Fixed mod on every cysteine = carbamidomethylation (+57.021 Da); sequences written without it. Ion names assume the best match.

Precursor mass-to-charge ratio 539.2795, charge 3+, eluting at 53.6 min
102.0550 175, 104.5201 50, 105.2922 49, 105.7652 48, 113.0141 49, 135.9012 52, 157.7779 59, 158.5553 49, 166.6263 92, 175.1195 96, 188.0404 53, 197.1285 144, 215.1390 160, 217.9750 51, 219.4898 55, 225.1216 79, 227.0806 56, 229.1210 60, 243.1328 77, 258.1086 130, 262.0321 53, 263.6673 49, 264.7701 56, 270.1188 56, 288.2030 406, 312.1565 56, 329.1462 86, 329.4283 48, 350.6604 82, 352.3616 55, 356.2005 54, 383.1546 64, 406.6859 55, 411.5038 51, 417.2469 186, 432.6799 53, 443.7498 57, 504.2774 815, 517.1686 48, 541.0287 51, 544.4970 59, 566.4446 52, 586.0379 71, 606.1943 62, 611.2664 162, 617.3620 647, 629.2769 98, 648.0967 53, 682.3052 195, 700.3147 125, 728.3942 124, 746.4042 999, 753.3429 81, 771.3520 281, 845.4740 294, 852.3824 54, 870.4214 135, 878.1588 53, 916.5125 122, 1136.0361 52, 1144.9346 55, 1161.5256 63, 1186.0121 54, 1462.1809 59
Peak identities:
a1 102.0550
y1 175.1195
a2 215.1390
b2-H2O 225.1216
b2 243.1328
int. EQ 258.1086
y2 288.2030
int. QEA 329.1462
y3 417.2469
y4 504.2774
b5-H2O 611.2664
y5 617.3620
b5 629.2769
b6-H2O 682.3052
b6 700.3147
y6-H2O 728.3942
y6 746.4042
b7-H2O 753.3429
b7 771.3520
y7 845.4740
b8 870.4214
y8 916.5125
Call: EIEQEAAVELSQ(deam)LR
How sure: 99%
Other contenders: none close
Calculated monoisotopic mass: 1614.8101 Da
Mass error: +4.1 ppm
Explained intensity: 69%
Species: Homo sapiens

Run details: organism=Homo sapiens. The proteins underwent trypsin digestion. Fragmentation = HCD.